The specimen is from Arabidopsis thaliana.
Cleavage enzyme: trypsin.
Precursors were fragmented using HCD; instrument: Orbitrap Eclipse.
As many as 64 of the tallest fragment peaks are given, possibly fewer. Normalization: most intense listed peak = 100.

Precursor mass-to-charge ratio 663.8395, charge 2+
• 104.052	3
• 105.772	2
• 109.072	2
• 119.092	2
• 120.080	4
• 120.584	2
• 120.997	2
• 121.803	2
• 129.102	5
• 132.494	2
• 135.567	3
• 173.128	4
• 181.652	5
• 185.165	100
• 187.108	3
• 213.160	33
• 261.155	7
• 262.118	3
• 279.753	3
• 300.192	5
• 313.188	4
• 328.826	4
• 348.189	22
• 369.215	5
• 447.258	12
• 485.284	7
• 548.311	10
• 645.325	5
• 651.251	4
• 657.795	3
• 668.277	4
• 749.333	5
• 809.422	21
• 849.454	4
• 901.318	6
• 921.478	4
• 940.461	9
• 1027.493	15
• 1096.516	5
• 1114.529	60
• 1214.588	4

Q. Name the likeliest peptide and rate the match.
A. IVSSMFNTVSNK
Match confidence: 99%

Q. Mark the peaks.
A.
185.165 a2
1114.529 y10
213.160 b2
348.189 y3
809.422 y7
1027.493 y9
447.258 y4
548.311 y5
940.461 y8
261.155 y2
300.192 b3
1096.516 y10-H2O
129.102 y1-H2O
645.325 y6-NH3
369.215 b4-H2O
120.080 Imm-F
262.118 internal-FN
104.052 Imm-M
187.108 internal-VS

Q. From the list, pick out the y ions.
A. y2, y3, y4, y5, y7, y8, y9 and y10.

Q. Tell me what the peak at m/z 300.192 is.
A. m/z 300.192 represents b3, namely the first 3 residues (IVS), charge 1+.

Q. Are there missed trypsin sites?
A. It has none.

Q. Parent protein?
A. UDP-glucose 6-dehydrogenase 3 (UGD3, Q9LF33), residues 314 to 325; it is shared, with other genes numbering 2.